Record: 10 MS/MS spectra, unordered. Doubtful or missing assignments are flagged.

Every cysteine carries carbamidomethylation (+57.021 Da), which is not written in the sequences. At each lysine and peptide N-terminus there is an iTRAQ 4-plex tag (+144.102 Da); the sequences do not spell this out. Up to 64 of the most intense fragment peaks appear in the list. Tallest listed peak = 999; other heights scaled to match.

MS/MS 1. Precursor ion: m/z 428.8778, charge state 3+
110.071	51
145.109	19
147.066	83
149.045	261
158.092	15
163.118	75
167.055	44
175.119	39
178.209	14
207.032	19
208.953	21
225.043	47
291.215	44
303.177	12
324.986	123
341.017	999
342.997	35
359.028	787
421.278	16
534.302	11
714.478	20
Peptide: DSTSESGGEK
Certainty: 60%
Could also be: other [40%]
Fragment ions:
110.071	51	unknown
145.109	19	cleaved tag
147.066	83	unknown
149.045	261	unknown
158.092	15	unknown
163.118	75	unknown
167.055	44	unknown
175.119	39	unknown
178.209	14	unknown
207.032	19	unknown
208.953	21	unknown
225.043	47	unknown
291.215	44	y1
303.177	12	unknown
324.986	123	unknown
341.017	999	unknown
342.997	35	unknown
359.028	787	unknown
421.278	16	unknown
534.302	11	y4
714.478	20	unknown

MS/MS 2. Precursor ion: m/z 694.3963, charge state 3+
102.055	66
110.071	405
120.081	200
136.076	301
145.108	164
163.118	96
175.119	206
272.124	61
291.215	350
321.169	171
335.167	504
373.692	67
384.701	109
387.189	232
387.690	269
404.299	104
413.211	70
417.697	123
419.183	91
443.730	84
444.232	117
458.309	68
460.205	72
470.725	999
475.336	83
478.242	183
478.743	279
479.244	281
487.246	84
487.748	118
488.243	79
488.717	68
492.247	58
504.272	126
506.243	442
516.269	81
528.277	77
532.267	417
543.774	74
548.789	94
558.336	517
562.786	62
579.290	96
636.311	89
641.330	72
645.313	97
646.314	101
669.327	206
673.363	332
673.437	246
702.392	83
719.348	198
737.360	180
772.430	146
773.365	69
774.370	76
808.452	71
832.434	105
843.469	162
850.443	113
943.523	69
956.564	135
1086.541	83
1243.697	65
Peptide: YEAAGTLVTLSSAPTAIK
Certainty: 90%
Modified residues: only the fixed ones
Elemental formula: C88[13C]6H157N21[15N]2O29
Bonds covered: 8 of 17
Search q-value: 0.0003
Residues whose order the peaks leave open: Y1-A4, V8-A13, P14-T15
Fragment ions:
102.055	66	imm. E
110.071	405	unknown
120.081	200	unknown
136.076	301	imm. Y
145.108	164	cleaved tag
163.118	96	unknown
175.119	206	unknown
272.124	61	internal EAA
291.215	350	y1
321.169	171	unknown
335.167	504	unknown
373.692	67	unknown
384.701	109	unknown
387.189	232	unknown
387.690	269	unknown
404.299	104	y2
413.211	70	unknown
417.697	123	unknown
419.183	91	unknown
443.730	84	unknown
444.232	117	unknown
458.309	68	y3-NH3
460.205	72	unknown
470.725	999	unknown
475.336	83	y3
478.242	183	unknown
478.743	279	unknown
479.244	281	unknown
487.246	84	unknown
487.748	118	unknown
488.243	79	unknown
488.717	68	unknown
492.247	58	unknown
504.272	126	unknown
506.243	442	unknown
516.269	81	unknown
528.277	77	unknown
532.267	417	unknown
543.774	74	unknown
548.789	94	unknown
558.336	517	unknown
562.786	62	unknown
579.290	96	b4
636.311	89	b5
641.330	72	unknown
645.313	97	unknown
646.314	101	unknown
669.327	206	unknown
673.363	332	unknown
673.437	246	y5
702.392	83	unknown
719.348	198	b6-H2O
737.360	180	b6
772.430	146	unknown
773.365	69	unknown
774.370	76	unknown
808.452	71	unknown
832.434	105	b7-H2O
843.469	162	unknown
850.443	113	b7
943.523	69	unknown
956.564	135	unknown
1086.541	83	unknown
1243.697	65	unknown

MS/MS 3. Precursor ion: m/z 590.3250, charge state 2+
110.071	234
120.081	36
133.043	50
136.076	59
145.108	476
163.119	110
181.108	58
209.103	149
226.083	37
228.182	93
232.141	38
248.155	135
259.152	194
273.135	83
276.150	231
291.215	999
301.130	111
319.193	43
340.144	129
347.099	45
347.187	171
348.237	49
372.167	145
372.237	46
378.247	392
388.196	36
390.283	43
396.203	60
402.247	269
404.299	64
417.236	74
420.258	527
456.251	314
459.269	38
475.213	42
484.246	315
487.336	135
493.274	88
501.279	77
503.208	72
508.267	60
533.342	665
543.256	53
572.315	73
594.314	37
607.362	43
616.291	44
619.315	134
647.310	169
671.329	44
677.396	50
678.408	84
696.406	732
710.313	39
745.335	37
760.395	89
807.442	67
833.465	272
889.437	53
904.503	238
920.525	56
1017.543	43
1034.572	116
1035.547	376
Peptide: MAHYLEK
Certainty: 99%
Modified residues: only the fixed ones
Elemental formula: C48[13C]6H86N12[15N]2O13S
Bonds covered: 6 of 6
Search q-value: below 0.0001
Residues whose order the peaks leave open: none
Fragment ions:
110.071	234	imm. H
120.081	36	unknown
133.043	50	unknown
136.076	59	imm. Y
145.108	476	cleaved tag
163.119	110	unknown
181.108	58	internal AH-CO
209.103	149	internal AH
226.083	37	unknown
228.182	93	unknown
232.141	38	unknown
248.155	135	a1
259.152	194	unknown
273.135	83	internal HY-CO
276.150	231	b1
291.215	999	y1
301.130	111	internal HY
319.193	43	a2
340.144	129	unknown
347.099	45	unknown
347.187	171	b2
348.237	49	unknown
372.167	145	internal AHY
372.237	46	unknown
378.247	392	unknown
388.196	36	unknown
390.283	43	unknown
396.203	60	unknown
402.247	269	y2-H2O
404.299	64	unknown
417.236	74	y5++
420.258	527	y2
456.251	314	a3
459.269	38	unknown
475.213	42	unknown
484.246	315	b3
487.336	135	unknown
493.274	88	unknown
501.279	77	unknown
503.208	72	unknown
508.267	60	unknown
533.342	665	y3
543.256	53	internal HYLE
572.315	73	unknown
594.314	37	unknown
607.362	43	unknown
616.291	44	unknown
619.315	134	a4
647.310	169	b4
671.329	44	unknown
677.396	50	unknown
678.408	84	unknown
696.406	732	y4
710.313	39	unknown
745.335	37	unknown
760.395	89	b5
807.442	67	unknown
833.465	272	y5
889.437	53	b6
904.503	238	y6
920.525	56	unknown
1017.543	43	unknown
1034.572	116	unknown
1035.547	376	unknown

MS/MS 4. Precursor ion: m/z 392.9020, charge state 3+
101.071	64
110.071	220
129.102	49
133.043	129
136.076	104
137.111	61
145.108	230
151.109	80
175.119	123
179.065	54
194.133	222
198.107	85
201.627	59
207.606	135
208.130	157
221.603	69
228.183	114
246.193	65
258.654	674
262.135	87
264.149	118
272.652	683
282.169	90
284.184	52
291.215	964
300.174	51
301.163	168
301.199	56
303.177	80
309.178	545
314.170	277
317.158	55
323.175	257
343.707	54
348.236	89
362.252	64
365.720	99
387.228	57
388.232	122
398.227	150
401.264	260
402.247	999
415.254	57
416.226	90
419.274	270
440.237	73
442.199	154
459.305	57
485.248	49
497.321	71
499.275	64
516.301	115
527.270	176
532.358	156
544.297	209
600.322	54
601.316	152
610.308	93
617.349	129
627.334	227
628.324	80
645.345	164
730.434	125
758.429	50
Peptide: RNETLQK
Certainty: 99%
Modified residues: only the fixed ones
Elemental formula: C44[13C]6H89N15[15N]2O15
Bonds covered: 6 of 6
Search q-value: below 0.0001
Residues whose order the peaks leave open: none
Fragment ions:
101.071	64	imm. Q
110.071	220	unknown
129.102	49	unknown
133.043	129	unknown
136.076	104	unknown
137.111	61	unknown
145.108	230	cleaved tag
151.109	80	b1++
175.119	123	unknown
179.065	54	unknown
194.133	222	unknown
198.107	85	unknown
201.627	59	y2-NH3++
207.606	135	unknown
208.130	157	b2++
221.603	69	unknown
228.183	114	unknown
246.193	65	unknown
258.654	674	unknown
262.135	87	unknown
264.149	118	unknown
272.652	683	b3++
282.169	90	unknown
284.184	52	unknown
291.215	964	y1
300.174	51	unknown
301.163	168	unknown
301.199	56	unknown
303.177	80	unknown
309.178	545	unknown
314.170	277	b4-H2O++
317.158	55	unknown
323.175	257	b4++
343.707	54	unknown
348.236	89	unknown
362.252	64	unknown
365.720	99	unknown
387.228	57	precursor-NH3+++
388.232	122	unknown
398.227	150	b2-NH3
401.264	260	y2-H2O
402.247	999	y2-NH3
415.254	57	b2
416.226	90	unknown
419.274	270	y2
440.237	73	unknown
442.199	154	unknown
459.305	57	unknown
485.248	49	unknown
497.321	71	unknown
499.275	64	unknown
516.301	115	a3
527.270	176	b3-NH3
532.358	156	y3
544.297	209	b3
600.322	54	unknown
601.316	152	unknown
610.308	93	unknown
617.349	129	a4
627.334	227	b4-H2O
628.324	80	b4-NH3
645.345	164	b4
730.434	125	a5
758.429	50	b5

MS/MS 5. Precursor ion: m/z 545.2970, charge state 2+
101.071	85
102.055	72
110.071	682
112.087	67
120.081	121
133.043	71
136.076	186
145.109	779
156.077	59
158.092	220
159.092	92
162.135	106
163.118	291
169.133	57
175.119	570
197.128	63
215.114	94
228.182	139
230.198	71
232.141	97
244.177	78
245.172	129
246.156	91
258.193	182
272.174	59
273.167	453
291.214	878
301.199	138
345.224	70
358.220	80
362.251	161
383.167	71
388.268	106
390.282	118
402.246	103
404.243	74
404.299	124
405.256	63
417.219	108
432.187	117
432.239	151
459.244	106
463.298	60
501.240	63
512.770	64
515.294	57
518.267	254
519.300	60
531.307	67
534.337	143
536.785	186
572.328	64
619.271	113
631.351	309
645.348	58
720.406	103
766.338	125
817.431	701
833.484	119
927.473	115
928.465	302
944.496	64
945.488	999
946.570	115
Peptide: QWLTGQGR
Certainty: 99%
Modified residues: only the fixed ones
Elemental formula: C45[13C]3H76N15[15N]O13
Bonds covered: 6 of 7
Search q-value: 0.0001
Residues whose order the peaks leave open: G5-Q6
Fragment ions:
101.071	85	imm. Q
102.055	72	unknown
110.071	682	unknown
112.087	67	imm. R-NH3
120.081	121	unknown
133.043	71	unknown
136.076	186	unknown
145.109	779	cleaved tag
156.077	59	unknown
158.092	220	y1-NH3
159.092	92	imm. W
162.135	106	unknown
163.118	291	unknown
169.133	57	unknown
175.119	570	y1
197.128	63	unknown
215.114	94	y2-NH3
228.182	139	unknown
230.198	71	unknown
232.141	97	y2
244.177	78	unknown
245.172	129	a1
246.156	91	unknown
258.193	182	unknown
272.174	59	unknown
273.167	453	b1
291.214	878	unknown
301.199	138	unknown
345.224	70	unknown
358.220	80	unknown
362.251	161	unknown
383.167	71	unknown
388.268	106	unknown
390.282	118	unknown
402.246	103	unknown
404.243	74	unknown
404.299	124	unknown
405.256	63	unknown
417.219	108	y4
432.187	117	unknown
432.239	151	unknown
459.244	106	b2
463.298	60	unknown
501.240	63	y5-NH3
512.770	64	unknown
515.294	57	unknown
518.267	254	y5
519.300	60	unknown
531.307	67	unknown
534.337	143	unknown
536.785	186	precursor-NH3++
572.328	64	b3
619.271	113	unknown
631.351	309	y6
645.348	58	unknown
720.406	103	unknown
766.338	125	unknown
817.431	701	y7
833.484	119	unknown
927.473	115	unknown
928.465	302	unknown
944.496	64	unknown
945.488	999	unknown
946.570	115	unknown

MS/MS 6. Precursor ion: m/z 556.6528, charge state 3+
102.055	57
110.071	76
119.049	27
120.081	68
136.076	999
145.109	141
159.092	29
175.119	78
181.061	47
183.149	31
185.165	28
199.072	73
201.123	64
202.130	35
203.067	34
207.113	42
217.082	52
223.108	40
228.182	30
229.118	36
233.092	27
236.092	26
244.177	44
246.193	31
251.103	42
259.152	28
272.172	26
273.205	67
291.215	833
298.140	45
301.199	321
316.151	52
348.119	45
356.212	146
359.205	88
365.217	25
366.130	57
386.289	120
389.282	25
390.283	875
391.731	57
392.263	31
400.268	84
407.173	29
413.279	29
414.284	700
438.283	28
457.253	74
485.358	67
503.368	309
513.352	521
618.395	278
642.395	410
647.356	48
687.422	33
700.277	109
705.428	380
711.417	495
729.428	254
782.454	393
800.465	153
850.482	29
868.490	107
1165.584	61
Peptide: GVIVESAYSDIVK
Certainty: 99%
Modified residues: only the fixed ones
Elemental formula: C70[13C]6H126N16[15N]2O23
Bonds covered: 12 of 12
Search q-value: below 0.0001
Residues whose order the peaks leave open: none
Fragment ions:
102.055	57	imm. E
110.071	76	unknown
119.049	27	unknown
120.081	68	unknown
136.076	999	imm. Y
145.109	141	cleaved tag
159.092	29	unknown
175.119	78	unknown
181.061	47	unknown
183.149	31	unknown
185.165	28	unknown
199.072	73	internal ES-H2O
201.123	64	internal VE-CO
202.130	35	b1
203.067	34	internal SD
207.113	42	unknown
217.082	52	internal ES
223.108	40	internal YS-CO
228.182	30	unknown
229.118	36	internal VE
233.092	27	internal YS-H2O
236.092	26	unknown
244.177	44	unknown
246.193	31	unknown
251.103	42	internal YS
259.152	28	unknown
272.172	26	unknown
273.205	67	a2
291.215	833	y1
298.140	45	internal VES-H2O
301.199	321	b2
316.151	52	internal VES
348.119	45	internal YSD-H2O
356.212	146	unknown
359.205	88	unknown
365.217	25	unknown
366.130	57	internal YSD
386.289	120	a3
389.282	25	unknown
390.283	875	y2
391.731	57	unknown
392.263	31	unknown
400.268	84	unknown
407.173	29	unknown
413.279	29	unknown
414.284	700	b3
438.283	28	unknown
457.253	74	unknown
485.358	67	y3-H2O
503.368	309	y3
513.352	521	b4
618.395	278	y4
642.395	410	b5
647.356	48	unknown
687.422	33	y5-H2O
700.277	109	unknown
705.428	380	y5
711.417	495	b6-H2O
729.428	254	b6
782.454	393	b7-H2O
800.465	153	b7
850.482	29	y6-H2O
868.490	107	y6
1165.584	61	b10

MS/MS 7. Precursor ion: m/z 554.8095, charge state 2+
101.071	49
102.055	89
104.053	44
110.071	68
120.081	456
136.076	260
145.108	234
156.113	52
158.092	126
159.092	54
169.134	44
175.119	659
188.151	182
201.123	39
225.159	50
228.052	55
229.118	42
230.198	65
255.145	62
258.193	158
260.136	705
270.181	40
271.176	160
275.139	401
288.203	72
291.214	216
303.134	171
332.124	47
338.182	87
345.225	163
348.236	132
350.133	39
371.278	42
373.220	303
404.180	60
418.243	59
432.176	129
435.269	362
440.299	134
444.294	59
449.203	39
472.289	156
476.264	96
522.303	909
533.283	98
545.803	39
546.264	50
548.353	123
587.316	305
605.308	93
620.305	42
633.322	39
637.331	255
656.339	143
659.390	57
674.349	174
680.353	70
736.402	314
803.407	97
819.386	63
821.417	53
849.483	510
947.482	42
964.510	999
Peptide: DIVDSFIR
Certainty: 99%
Modified residues: only the fixed ones
Elemental formula: C47[13C]3H81N12[15N]O15
Bonds covered: 7 of 7
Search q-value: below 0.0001
Residues whose order the peaks leave open: none
Fragment ions:
101.071	49	unknown
102.055	89	unknown
104.053	44	unknown
110.071	68	unknown
120.081	456	imm. F
136.076	260	unknown
145.108	234	cleaved tag
156.113	52	unknown
158.092	126	y1-NH3
159.092	54	unknown
169.134	44	unknown
175.119	659	y1
188.151	182	unknown
201.123	39	unknown
225.159	50	unknown
228.052	55	unknown
229.118	42	unknown
230.198	65	unknown
255.145	62	unknown
258.193	158	unknown
260.136	705	b1
270.181	40	unknown
271.176	160	y2-NH3
275.139	401	unknown
288.203	72	y2
291.214	216	unknown
303.134	171	unknown
332.124	47	internal DSF-H2O
338.182	87	unknown
345.225	163	a2
348.236	132	unknown
350.133	39	internal DSF
371.278	42	unknown
373.220	303	b2
404.180	60	unknown
418.243	59	y3-NH3
432.176	129	unknown
435.269	362	y3
440.299	134	unknown
444.294	59	a3
449.203	39	internal VDSF
472.289	156	b3
476.264	96	unknown
522.303	909	y4
533.283	98	unknown
545.803	39	precursor-H2O++
546.264	50	unknown
548.353	123	unknown
587.316	305	b4
605.308	93	unknown
620.305	42	y5-NH3
633.322	39	unknown
637.331	255	y5
656.339	143	b5-H2O
659.390	57	unknown
674.349	174	b5
680.353	70	unknown
736.402	314	y6
803.407	97	b6-H2O
819.386	63	unknown
821.417	53	b6
849.483	510	y7
947.482	42	unknown
964.510	999	unknown

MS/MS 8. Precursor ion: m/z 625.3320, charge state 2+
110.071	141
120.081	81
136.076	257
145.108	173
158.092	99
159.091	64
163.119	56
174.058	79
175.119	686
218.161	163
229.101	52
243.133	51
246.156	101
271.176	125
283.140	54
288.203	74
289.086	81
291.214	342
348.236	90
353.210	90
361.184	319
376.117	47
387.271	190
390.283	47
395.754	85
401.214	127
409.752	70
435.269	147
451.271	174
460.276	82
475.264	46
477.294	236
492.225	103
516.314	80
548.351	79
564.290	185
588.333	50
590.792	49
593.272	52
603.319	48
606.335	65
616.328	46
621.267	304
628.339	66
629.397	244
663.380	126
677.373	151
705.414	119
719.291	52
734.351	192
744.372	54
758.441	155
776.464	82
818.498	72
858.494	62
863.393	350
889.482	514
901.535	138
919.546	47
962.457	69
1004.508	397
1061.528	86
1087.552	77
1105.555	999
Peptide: TDMELEVLR
Certainty: 99%
Modified residues: only the fixed ones
Elemental formula: C50[13C]3H92N13[15N]O18S
Bonds covered: 8 of 8
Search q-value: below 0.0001
Residues whose order the peaks leave open: none
Fragment ions:
110.071	141	unknown
120.081	81	unknown
136.076	257	unknown
145.108	173	cleaved tag
158.092	99	y1-NH3
159.091	64	unknown
163.119	56	unknown
174.058	79	unknown
175.119	686	y1
218.161	163	a1
229.101	52	unknown
243.133	51	internal EL
246.156	101	b1
271.176	125	y2-NH3
283.140	54	unknown
288.203	74	y2
289.086	81	unknown
291.214	342	unknown
348.236	90	unknown
353.210	90	unknown
361.184	319	b2
376.117	47	internal DME
387.271	190	y3
390.283	47	unknown
395.754	85	unknown
401.214	127	unknown
409.752	70	unknown
435.269	147	unknown
451.271	174	unknown
460.276	82	unknown
475.264	46	unknown
477.294	236	unknown
492.225	103	b3
516.314	80	y4
548.351	79	unknown
564.290	185	unknown
588.333	50	unknown
590.792	49	unknown
593.272	52	a4
603.319	48	unknown
606.335	65	unknown
616.328	46	precursor-H2O++
621.267	304	b4
628.339	66	unknown
629.397	244	y5
663.380	126	unknown
677.373	151	unknown
705.414	119	unknown
719.291	52	unknown
734.351	192	b5
744.372	54	unknown
758.441	155	y6
776.464	82	unknown
818.498	72	unknown
858.494	62	unknown
863.393	350	b6
889.482	514	y7
901.535	138	unknown
919.546	47	unknown
962.457	69	b7
1004.508	397	y8
1061.528	86	unknown
1087.552	77	unknown
1105.555	999	unknown

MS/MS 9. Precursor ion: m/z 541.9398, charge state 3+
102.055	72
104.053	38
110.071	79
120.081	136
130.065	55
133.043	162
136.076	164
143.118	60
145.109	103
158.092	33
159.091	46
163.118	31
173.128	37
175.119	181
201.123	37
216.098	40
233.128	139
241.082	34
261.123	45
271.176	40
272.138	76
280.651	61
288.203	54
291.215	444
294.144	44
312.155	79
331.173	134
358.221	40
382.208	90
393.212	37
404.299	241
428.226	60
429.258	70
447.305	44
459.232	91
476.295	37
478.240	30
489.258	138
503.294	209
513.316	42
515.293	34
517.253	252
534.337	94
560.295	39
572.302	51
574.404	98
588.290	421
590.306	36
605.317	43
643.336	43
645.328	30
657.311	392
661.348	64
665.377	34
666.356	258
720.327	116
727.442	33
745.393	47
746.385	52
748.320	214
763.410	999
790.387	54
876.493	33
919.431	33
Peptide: GEWACIPYSQLR
Certainty: 99%
Modified residues: only the fixed ones
Elemental formula: C70[13C]3H110N19[15N]O20S
Bonds covered: 9 of 11
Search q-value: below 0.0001
Residues whose order the peaks leave open: G1-E2, S9-Q10
Fragment ions:
102.055	72	imm. E
104.053	38	unknown
110.071	79	unknown
120.081	136	unknown
130.065	55	unknown
133.043	162	imm. C(cam)
136.076	164	imm. Y
143.118	60	unknown
145.109	103	cleaved tag
158.092	33	y1-NH3
159.091	46	imm. W
163.118	31	unknown
173.128	37	unknown
175.119	181	y1
201.123	37	unknown
216.098	40	internal SQ
233.128	139	internal PY-CO
241.082	34	unknown
261.123	45	internal PY
271.176	40	y2-NH3
272.138	76	unknown
280.651	61	unknown
288.203	54	y2
291.215	444	unknown
294.144	44	unknown
312.155	79	unknown
331.173	134	b2
358.221	40	unknown
382.208	90	y6++
393.212	37	unknown
404.299	241	unknown
428.226	60	unknown
429.258	70	unknown
447.305	44	unknown
459.232	91	unknown
476.295	37	unknown
478.240	30	unknown
489.258	138	a3
503.294	209	y4
513.316	42	unknown
515.293	34	unknown
517.253	252	b3
534.337	94	unknown
560.295	39	a4
572.302	51	unknown
574.404	98	unknown
588.290	421	b4
590.306	36	unknown
605.317	43	unknown
643.336	43	unknown
645.328	30	unknown
657.311	392	unknown
661.348	64	unknown
665.377	34	unknown
666.356	258	y5
720.327	116	a5
727.442	33	unknown
745.393	47	y6-H2O
746.385	52	y6-NH3
748.320	214	b5
763.410	999	y6
790.387	54	unknown
876.493	33	y7
919.431	33	unknown

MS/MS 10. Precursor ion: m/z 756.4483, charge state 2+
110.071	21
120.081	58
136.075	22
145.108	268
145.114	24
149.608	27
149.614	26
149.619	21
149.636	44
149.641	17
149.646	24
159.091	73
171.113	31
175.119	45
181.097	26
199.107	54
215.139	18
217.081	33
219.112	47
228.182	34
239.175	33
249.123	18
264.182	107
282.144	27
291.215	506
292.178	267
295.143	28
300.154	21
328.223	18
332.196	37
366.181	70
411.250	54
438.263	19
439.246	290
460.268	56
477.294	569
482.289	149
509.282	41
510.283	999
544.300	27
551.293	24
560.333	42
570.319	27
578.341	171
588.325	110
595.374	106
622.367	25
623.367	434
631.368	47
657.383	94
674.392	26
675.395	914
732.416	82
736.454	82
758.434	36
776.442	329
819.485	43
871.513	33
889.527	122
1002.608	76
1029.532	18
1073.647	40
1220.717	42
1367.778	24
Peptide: FFALLTPTWK
Certainty: 99%
Modified residues: only the fixed ones
Elemental formula: C71[13C]6H114N14[15N]2O15
Bonds covered: 9 of 9
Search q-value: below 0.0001
Residues whose order the peaks leave open: none
Fragment ions:
110.071	21	unknown
120.081	58	imm. F
136.075	22	unknown
145.108	268	cleaved tag
145.114	24	unknown
149.608	27	unknown
149.614	26	unknown
149.619	21	unknown
149.636	44	unknown
149.641	17	unknown
149.646	24	unknown
159.091	73	imm. W
171.113	31	internal TP-CO
175.119	45	unknown
181.097	26	internal TP-H2O
199.107	54	internal TP
215.139	18	internal LT
217.081	33	unknown
219.112	47	internal FA
228.182	34	unknown
239.175	33	unknown
249.123	18	unknown
264.182	107	a1
282.144	27	internal TPT-H2O
291.215	506	y1
292.178	267	b1
295.143	28	unknown
300.154	21	internal TPT
328.223	18	internal LLT
332.196	37	internal FAL
366.181	70	unknown
411.250	54	a2
438.263	19	unknown
439.246	290	b2
460.268	56	y2-NH3
477.294	569	y2
482.289	149	a3
509.282	41	unknown
510.283	999	b3
544.300	27	unknown
551.293	24	unknown
560.333	42	y3-H2O
570.319	27	unknown
578.341	171	y3
588.325	110	unknown
595.374	106	a4
622.367	25	unknown
623.367	434	b4
631.368	47	unknown
657.383	94	y4-H2O
674.392	26	unknown
675.395	914	y4
732.416	82	unknown
736.454	82	b5
758.434	36	y5-H2O
776.442	329	y5
819.485	43	b6-H2O
871.513	33	y6-H2O
889.527	122	y6
1002.608	76	y7
1029.532	18	unknown
1073.647	40	y8
1220.717	42	y9
1367.778	24	unknown

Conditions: This one is from Mus musculus. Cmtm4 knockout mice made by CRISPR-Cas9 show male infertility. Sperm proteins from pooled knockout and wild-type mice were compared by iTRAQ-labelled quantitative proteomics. Sample conditions: material: sperm; itraq mix: Cmtm4 knockout and wild type. The peptides come from proteins digested with trypsin. The instrument in this experiment was Q Exactive.